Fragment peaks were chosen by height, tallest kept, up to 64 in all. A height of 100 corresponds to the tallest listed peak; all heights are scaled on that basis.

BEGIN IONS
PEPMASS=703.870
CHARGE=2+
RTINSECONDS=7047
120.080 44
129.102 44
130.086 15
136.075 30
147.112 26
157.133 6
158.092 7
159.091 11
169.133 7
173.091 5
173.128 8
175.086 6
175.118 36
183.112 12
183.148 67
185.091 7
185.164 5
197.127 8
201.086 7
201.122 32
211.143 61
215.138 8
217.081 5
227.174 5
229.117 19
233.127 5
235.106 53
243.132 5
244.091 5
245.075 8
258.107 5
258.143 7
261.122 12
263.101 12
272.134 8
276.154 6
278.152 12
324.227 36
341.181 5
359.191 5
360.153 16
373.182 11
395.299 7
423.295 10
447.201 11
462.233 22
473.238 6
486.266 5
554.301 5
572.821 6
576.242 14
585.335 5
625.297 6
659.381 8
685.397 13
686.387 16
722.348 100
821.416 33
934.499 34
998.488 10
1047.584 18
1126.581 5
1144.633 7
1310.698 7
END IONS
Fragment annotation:
- y1 +K, 147.112
- y2 +E, 276.154
- y3 +W, 462.233
- y4 +Y, 625.297
- y5 +P, 722.348
- y6 +V, 821.416
- y7 +L, 934.499
- y8 +L, 1047.584
- y9 +P, 1144.633
- y9++, 572.821
- b2 +DF, 263.101
- b3 +P, 360.153
- b4 +L, 473.238
- y1-H2O, 129.102
- y1-NH3, 130.086
- y2-H2O, 258.143
- a2, 235.106
- int(VP-CO), 169.133
- int(PL-CO), 183.148
- int(VP), 197.127
- int(PL), 211.143
- int(LL), 227.174
- int(PY-CO), 233.127
- int(PY), 261.122
- int(PLL), 324.227
- int(PLLV), 423.295
- int(PYW), 447.201
- int(PYWE), 576.242
- Imm-F, 120.080
- Imm-Y, 136.075
- Imm-W, 159.091
Hits:
  DFPLLVPYWEK | very high
Calculated mass: 1405.7282 Da | Intensity explained: 71% | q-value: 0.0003 | Source protein: Calsequestrin-1 (Casq1, O09165) | Protein positions: 325-335 | Organism: Mus musculus | Peptide ends: one end was not made by the enzyme

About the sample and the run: The sample was prepared from Mus musculus. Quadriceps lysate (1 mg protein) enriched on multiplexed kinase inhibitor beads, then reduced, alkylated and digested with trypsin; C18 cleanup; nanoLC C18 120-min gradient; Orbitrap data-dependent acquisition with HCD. Conditions of this sample: strain: C57BL/6J; material: quadriceps muscle; extract: multiplexed kinase inhibitor bead enrichment. The peptides come from proteins digested with trypsin. Fragmentation by HCD; spectra measured on Q Exactive HF.